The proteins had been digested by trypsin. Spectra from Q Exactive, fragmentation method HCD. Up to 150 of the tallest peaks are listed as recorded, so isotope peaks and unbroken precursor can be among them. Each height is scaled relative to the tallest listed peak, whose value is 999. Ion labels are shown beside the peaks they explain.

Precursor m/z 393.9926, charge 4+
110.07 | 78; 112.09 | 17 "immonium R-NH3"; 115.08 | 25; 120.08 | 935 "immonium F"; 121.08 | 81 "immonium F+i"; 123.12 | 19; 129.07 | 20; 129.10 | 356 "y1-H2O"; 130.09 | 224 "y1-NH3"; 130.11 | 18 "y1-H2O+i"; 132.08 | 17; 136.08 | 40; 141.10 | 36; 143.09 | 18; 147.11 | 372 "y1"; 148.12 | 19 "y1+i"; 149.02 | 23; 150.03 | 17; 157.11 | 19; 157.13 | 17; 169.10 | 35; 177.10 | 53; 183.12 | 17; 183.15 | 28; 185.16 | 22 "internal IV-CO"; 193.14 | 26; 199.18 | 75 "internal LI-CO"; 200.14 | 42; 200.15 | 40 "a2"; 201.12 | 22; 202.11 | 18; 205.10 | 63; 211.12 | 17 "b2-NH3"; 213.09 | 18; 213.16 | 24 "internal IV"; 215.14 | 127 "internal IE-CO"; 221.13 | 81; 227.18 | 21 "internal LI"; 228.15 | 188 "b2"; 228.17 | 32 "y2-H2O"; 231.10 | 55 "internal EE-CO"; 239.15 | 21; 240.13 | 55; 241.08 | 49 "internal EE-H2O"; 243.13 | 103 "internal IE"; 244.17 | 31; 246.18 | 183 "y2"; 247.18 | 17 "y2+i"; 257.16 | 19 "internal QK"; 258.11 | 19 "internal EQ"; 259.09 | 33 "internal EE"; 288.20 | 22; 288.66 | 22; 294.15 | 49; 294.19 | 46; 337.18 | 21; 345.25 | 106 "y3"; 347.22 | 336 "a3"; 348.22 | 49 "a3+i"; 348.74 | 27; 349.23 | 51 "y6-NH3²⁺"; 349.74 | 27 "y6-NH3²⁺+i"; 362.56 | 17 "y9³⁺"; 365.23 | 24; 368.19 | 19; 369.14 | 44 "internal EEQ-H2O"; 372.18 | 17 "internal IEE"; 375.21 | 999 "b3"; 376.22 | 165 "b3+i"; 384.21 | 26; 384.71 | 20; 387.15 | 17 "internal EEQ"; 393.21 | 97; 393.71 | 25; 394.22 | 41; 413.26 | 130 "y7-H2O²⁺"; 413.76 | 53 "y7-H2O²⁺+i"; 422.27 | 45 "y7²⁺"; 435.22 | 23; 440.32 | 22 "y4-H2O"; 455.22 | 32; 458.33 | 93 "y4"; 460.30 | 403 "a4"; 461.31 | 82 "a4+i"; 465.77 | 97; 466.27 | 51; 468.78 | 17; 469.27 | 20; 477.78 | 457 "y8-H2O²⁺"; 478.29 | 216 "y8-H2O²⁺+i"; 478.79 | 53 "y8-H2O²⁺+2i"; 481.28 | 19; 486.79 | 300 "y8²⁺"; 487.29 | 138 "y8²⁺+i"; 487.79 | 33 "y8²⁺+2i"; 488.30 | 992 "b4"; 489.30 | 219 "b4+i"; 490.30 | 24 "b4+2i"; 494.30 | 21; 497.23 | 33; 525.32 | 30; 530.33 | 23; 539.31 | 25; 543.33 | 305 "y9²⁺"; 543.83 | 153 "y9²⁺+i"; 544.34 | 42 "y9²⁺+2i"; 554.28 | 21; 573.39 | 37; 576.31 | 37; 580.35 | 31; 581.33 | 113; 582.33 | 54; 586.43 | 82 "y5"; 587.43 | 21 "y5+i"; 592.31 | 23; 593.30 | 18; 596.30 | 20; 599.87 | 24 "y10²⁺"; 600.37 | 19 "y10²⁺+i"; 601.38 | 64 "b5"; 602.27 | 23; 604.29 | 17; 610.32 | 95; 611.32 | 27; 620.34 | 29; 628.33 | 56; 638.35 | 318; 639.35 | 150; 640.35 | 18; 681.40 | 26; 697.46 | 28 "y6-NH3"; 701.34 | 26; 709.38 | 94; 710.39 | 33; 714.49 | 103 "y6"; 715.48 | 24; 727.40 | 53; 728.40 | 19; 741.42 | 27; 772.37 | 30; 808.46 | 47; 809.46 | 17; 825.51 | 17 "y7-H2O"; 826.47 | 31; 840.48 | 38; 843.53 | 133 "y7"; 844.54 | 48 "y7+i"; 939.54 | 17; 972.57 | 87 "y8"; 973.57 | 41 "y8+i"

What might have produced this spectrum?
RAFLIEEQKIVVK - 0.99

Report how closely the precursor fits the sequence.
Using the theoretical m/z of 393.9923, one obtains an error of +0.9 ppm.

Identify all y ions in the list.
y1, y2, y3, y4, y5, y6, y7, y8, y9 and y10.

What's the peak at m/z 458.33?
For m/z 458.33, the assignment is y4: the last 4 residues (IVVK), charge 1+.